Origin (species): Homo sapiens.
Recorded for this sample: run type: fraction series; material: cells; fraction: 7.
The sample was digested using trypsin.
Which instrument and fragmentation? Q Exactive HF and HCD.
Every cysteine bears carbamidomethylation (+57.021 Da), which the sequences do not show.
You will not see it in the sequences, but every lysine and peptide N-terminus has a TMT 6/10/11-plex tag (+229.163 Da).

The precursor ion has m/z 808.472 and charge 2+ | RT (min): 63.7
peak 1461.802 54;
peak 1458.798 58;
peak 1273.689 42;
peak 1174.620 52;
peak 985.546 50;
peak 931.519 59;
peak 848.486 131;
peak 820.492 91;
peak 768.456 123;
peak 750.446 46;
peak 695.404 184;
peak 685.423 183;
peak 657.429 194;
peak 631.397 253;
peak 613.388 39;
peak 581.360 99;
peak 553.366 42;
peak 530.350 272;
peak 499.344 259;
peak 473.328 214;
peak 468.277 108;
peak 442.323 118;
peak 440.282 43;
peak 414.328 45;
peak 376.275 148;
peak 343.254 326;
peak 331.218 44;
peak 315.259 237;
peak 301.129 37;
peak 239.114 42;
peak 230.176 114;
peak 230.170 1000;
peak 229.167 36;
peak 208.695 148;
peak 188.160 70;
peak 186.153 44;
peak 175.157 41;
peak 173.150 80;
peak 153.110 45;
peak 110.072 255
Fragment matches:
ion	m/z
tag ion	230.170
b1	343.254
y3	530.350
b3	499.344
imm(H)	110.072
y4	631.397
a1	315.259
y2	473.328
a4	657.429
b4	685.423
y1	376.275
b5	848.486
y5	768.456
b2	442.323
a5	820.492
y6	931.519
y8	1174.620
b6	985.546
y5-H2O	750.446
a2	414.328
y9	1273.689
internal HT	239.114
y4-H2O	613.388
internal YH	301.129
Ranked matches:
  IVGWYHTGPK, confident, 99%
Modifications: only the fixed ones
Molecular formula: C72[13C]8H120N16[15N]2O17
Monoisotopic mass: 1614.9288 Da
Intensity explained: 78%
Bond coverage: 9 of 9
Protein: 26S proteasome non-ATPase regulatory subunit 7 (PSMD7, P51665)
Species: Homo sapiens
Order not fixed by the main ion series: none